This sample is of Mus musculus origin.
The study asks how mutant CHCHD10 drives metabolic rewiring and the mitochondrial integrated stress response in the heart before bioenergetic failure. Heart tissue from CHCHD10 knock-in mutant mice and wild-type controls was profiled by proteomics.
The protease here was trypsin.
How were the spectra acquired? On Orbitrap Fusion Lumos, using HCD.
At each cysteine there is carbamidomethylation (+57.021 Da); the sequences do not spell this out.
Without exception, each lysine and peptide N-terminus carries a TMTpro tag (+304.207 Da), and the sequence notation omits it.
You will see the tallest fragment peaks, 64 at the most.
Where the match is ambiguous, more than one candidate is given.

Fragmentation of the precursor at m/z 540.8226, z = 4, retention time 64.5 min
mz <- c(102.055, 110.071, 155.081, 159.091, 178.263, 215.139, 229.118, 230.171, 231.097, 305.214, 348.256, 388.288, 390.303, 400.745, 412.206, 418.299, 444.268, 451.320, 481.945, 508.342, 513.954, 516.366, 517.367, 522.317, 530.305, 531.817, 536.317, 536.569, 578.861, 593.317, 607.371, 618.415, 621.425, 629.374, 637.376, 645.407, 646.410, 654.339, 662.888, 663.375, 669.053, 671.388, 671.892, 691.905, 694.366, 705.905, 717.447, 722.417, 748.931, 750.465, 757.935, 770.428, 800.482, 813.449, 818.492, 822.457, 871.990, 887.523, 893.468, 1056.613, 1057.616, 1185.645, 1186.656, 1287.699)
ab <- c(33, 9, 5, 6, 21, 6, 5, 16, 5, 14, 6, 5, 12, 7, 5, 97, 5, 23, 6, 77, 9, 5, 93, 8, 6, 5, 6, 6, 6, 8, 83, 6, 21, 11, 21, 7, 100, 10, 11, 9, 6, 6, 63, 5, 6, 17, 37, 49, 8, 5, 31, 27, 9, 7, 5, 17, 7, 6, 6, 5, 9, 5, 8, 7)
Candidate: LVEATEGLRHEIGK
Est. probability: 99%
Mods: only the fixed ones
Theoretical neutral mass: 2159.2559 Da
Precursor error: +2.5 ppm
Protein's organism: Mus musculus
Observed mass: 2159.261 Da
Ions assigned:
451.320  y1
508.342  y2
621.425  y3
750.465  y4
887.523  y5
444.268  y5^2
522.317  y6^2
578.861  y7^2
607.371  y8^2
671.892  y9^2
722.417  y10^2
481.945  y10^3
757.935  y11^2
822.457  y12^2
871.990  y13^2
418.299  b1
517.367  b2
646.410  b3
717.447  b4
818.492  b5
637.376  b9^2
705.905  b10^2
770.428  b11^2
513.954  b11^3
662.888  y9-H2O^2
663.375  y9-NH3^2
748.931  y11-H2O^2
813.449  y12-H2O^2
800.482  b5-H2O
390.303  a1
618.415  a3
536.317  prec-H2O^4
536.569  prec-NH3^4
229.118  internal-VE
231.097  internal-TE
102.055  imm. E
110.071  imm. H
305.214  whole tag